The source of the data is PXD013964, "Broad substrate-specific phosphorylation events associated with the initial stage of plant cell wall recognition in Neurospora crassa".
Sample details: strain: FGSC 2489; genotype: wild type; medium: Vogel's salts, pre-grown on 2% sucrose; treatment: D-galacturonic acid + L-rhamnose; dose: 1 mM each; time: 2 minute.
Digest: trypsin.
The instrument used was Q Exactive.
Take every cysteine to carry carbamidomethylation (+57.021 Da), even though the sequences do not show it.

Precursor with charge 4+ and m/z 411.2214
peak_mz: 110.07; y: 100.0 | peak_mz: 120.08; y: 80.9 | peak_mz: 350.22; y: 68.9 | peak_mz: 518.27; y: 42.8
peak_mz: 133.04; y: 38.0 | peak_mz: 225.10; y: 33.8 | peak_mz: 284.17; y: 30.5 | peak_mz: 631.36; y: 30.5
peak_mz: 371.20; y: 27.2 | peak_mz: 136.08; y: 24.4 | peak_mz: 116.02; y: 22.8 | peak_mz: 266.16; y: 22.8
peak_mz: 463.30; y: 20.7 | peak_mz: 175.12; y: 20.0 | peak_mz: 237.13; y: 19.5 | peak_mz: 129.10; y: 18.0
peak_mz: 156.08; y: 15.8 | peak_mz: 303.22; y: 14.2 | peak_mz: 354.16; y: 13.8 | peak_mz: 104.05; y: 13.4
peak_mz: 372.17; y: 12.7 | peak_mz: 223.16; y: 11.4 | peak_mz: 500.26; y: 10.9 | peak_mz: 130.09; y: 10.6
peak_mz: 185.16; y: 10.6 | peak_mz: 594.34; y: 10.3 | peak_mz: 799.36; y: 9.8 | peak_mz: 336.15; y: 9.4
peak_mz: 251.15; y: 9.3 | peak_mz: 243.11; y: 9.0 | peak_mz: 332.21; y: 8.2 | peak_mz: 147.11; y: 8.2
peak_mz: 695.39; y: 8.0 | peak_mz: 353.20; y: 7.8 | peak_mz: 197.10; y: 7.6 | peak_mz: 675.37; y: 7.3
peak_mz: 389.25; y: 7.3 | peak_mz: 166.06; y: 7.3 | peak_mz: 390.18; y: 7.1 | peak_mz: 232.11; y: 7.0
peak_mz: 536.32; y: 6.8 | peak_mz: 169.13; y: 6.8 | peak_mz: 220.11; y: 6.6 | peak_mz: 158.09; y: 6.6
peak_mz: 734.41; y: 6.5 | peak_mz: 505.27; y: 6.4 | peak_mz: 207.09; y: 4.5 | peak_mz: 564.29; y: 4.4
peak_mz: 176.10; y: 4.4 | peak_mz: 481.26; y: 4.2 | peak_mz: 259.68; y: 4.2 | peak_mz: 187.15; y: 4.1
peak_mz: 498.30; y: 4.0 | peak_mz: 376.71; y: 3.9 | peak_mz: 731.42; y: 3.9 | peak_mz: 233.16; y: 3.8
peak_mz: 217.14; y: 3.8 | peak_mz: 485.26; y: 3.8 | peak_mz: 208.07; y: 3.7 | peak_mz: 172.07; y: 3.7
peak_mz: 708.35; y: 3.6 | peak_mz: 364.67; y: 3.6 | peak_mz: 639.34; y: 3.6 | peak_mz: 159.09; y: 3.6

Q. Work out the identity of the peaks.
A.
y1 +K 147.11
y2 +H 284.17
y3 +S 371.20
y4 +F 518.27
y5 +L 631.36
b3 +LVH 350.22
b4 +I 463.30
b5 +M 594.34
b6 +T 695.39
y1-H2O 129.10
y1-NH3 130.09
y2-H2O 266.16
y3-H2O 353.20
y4-H2O 500.26
b3-H2O 332.21
b7-H2O 734.41
a2 185.16
SH-CO internal 197.10
SH-H2O internal 207.09
HI-CO internal 223.16
SH internal 225.10
VH internal 237.13
HI internal 251.15
FSH-H2O internal 354.16
FSH internal 372.17
VHIM internal 481.26
imm. M 104.05
imm. H 110.07
imm. F 120.08
imm. C(cam) 133.04

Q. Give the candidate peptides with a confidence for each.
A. LVHIMTGCVLFSHK, probability 0.99